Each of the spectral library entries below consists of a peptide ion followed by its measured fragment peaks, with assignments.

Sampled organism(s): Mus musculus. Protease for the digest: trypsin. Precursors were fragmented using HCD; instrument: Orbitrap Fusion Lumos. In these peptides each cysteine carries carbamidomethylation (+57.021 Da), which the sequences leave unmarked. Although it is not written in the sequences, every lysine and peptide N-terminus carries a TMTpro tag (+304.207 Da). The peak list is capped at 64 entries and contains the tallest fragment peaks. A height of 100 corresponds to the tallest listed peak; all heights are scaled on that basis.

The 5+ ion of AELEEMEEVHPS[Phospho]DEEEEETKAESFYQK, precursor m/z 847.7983
110.071 = 46 immonium H
120.081 = 37 immonium F
136.062 = 16
136.075 = 57 immonium Y
152.056 = 12
175.118 = 10
178.369 = 19
178.376 = 10
213.087 = 10
217.081 = 19 internal ES
227.066 = 9 internal DE-H2O
230.170 = 27
233.180 = 15
241.081 = 22 internal EE-H2O
245.076 = 25 internal DE
259.092 = 18 internal EE
261.123 = 9
278.182 = 14
305.214 = 53 whole tag
323.224 = 10
328.113 = 10
334.724 = 20
356.108 = 8 internal DEE-H2O
374.119 = 12 internal DEE
376.251 = 10 b_1
384.258 = 17
388.287 = 56
442.272 = 27
451.319 = 100 y_1
500.253 = 17
505.293 = 18 b_2
507.923 = 11
516.346 = 9
555.357 = 25
562.351 = 23 y_2-NH3
579.377 = 48 y_2
596.282 = 11
618.377 = 13 b_3
620.356 = 9
666.319 = 10
667.318 = 11
668.441 = 19
689.324 = 9
692.850 = 19
733.440 = 11
734.441 = 11
742.440 = 32 y_3
747.420 = 17 b_4
751.360 = 14 b_10 2+
761.384 = 12
767.508 = 16
838.545 = 14
876.461 = 31 b_5
885.445 = 27
956.934 = 9
1007.503 = 9 b_6
1020.955 = 10 b_15-H3PO4 2+
1069.941 = 12 b_15 2+
1085.471 = 13 b_16-H3PO4 2+
1134.463 = 16 b_16 2+
1136.543 = 13 b_7
1265.585 = 23 b_8
1364.657 = 19 b_9
1501.713 = 14 b_10
Conf.: 95%

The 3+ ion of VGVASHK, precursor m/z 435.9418
110.071 = 49 immonium H
136.076 = 25
147.076 = 6
156.077 = 6
175.119 = 11
178.371 = 12
207.643 = 10
221.640 = 19
225.098 = 6 internal SH
230.170 = 12
232.177 = 5
233.180 = 9
248.194 = 5
258.664 = 6
259.166 = 10
290.185 = 5
294.693 = 27 y_2 2+
298.677 = 8
305.214 = 51 whole tag
314.180 = 6
314.682 = 12
322.240 = 5
323.195 = 6
323.225 = 6
338.209 = 7 y_3 2+
354.222 = 26
362.236 = 8
373.727 = 5 y_4 2+
374.236 = 6
376.251 = 5
376.287 = 9 a_1
388.288 = 18
392.246 = 14
404.282 = 21 b_1
407.265 = 5
408.261 = 7
442.273 = 13
451.320 = 100 y_1
461.304 = 42 b_2
473.304 = 12
499.294 = 12
507.273 = 9
532.377 = 11 a_3
543.357 = 5
560.372 = 33 b_3
564.295 = 7
567.345 = 8
568.319 = 8
572.841 = 7
573.342 = 9
581.321 = 7
588.378 = 15 y_2
614.384 = 6
631.409 = 23 b_4
664.358 = 5
675.410 = 8 y_3
692.352 = 6
700.430 = 7 b_5-H2O
709.365 = 6
710.364 = 11
713.374 = 8
715.383 = 6
718.441 = 14 b_5
746.447 = 6 y_4
Conf.: 99%

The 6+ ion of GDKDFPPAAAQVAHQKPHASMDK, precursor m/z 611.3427
120.081 = 17 immonium F
136.076 = 3
178.373 = 3
230.170 = 4
266.150 = 5 internal PPA
305.214 = 4 whole tag
337.187 = 3 internal PPAA
342.202 = 2
388.288 = 4
423.576 = 3
439.230 = 2 internal PAAAQ
451.320 = 12 y_1
455.286 = 7 b_3 2+
477.263 = 3 b_2
478.929 = 2
498.304 = 3
505.330 = 4
512.298 = 9
512.799 = 87 b_4 2+
535.262 = 3
545.287 = 4 y_7 2+
562.319 = 3
562.370 = 3
562.822 = 4
566.346 = 5 y_2
572.336 = 9
572.638 = 4
577.329 = 6 b_5-H2O 2+
585.832 = 13
586.333 = 100 b_5 2+
592.161 = 3
596.334 = 4 y_10 3+
597.336 = 9
599.834 = 3
620.012 = 8 y_11 3+
623.847 = 6
624.098 = 8
634.859 = 4 b_6 2+
635.404 = 2
646.409 = 3
653.035 = 6 y_12 3+
653.880 = 4
669.396 = 3
688.434 = 2
690.047 = 5
695.721 = 3 y_13 3+
697.387 = 3 y_3
718.904 = 7 b_8 2+
719.403 = 12 y_14 3+
724.380 = 3
743.079 = 11 y_15 3+
754.422 = 5 b_9 2+
761.436 = 4 y_8 2+
766.758 = 9 y_16 3+
784.418 = 7 y_4
789.941 = 2 b_10 2+
793.438 = 3
798.775 = 2
799.109 = 24 y_17 3+
831.460 = 4 y_18 3+
855.455 = 4 y_5
893.996 = 3 y_10 2+
929.514 = 4 y_11 2+
1089.565 = 7 y_7
Conf.: 99%